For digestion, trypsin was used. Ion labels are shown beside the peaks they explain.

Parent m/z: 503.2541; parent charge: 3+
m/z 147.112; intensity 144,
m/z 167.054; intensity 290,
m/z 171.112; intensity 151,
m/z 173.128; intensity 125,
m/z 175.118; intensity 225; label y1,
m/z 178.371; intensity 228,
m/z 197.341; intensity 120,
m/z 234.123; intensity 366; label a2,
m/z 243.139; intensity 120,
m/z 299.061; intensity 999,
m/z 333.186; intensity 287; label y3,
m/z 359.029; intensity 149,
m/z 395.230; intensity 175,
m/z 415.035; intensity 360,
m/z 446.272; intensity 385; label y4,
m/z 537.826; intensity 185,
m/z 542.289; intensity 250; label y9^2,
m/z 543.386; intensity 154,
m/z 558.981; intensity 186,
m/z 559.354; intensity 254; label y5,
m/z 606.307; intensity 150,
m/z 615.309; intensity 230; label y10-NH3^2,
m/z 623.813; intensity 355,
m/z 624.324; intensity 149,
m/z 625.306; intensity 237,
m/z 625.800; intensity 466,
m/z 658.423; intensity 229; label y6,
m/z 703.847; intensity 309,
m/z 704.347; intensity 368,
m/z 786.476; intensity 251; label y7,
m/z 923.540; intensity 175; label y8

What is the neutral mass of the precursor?
1506.740 Da, found by subtracting 1.00728 from the m/z and multiplying the difference by 3.

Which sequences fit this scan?
1. NFYC(cam)HQVILASR (prob. 99%)